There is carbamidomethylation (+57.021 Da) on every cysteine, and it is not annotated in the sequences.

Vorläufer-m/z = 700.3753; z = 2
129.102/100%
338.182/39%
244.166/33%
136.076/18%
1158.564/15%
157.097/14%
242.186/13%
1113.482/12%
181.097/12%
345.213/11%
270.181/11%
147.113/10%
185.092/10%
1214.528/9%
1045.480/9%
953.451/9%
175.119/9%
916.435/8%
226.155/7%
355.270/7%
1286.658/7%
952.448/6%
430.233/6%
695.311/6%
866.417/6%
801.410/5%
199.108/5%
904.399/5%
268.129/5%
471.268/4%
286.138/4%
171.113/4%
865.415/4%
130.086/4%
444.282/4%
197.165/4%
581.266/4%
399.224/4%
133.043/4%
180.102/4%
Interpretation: IKLEDGANDVTPK (confidence 99%)
PTMs: none; Calculated mass: 1398.7355 Da; Error: +0.4 ppm; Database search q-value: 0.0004; Measured neutral mass: 1398.736 Da
Interpreted peaks:
* 129.102 = y1-H2O
* 130.086 = y1-NH3
* 147.113 = y1
* 226.155 = y2-H2O
* 242.186 = b2
* 244.166 = y2
* 345.213 = y3
* 355.270 = b3
* 444.282 = y4
* 801.410 = y8
* 916.435 = y9
* 1045.480 = y10
* 1158.564 = y11
* 1286.658 = y12

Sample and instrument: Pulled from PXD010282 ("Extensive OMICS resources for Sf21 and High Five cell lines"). Species listed for the study: Spodoptera frugiperda and Trichoplusia ni. Conditions of this sample: strain: Sf21; material: cells; extract: tryptic peptides, high pH reversed-phase prefractionated; method: MaxQuant Andromeda peak list, HCD FTMS. Enzymatic digestion was performed using trypsin. Note that fragments of known charge are reported as if singly charged.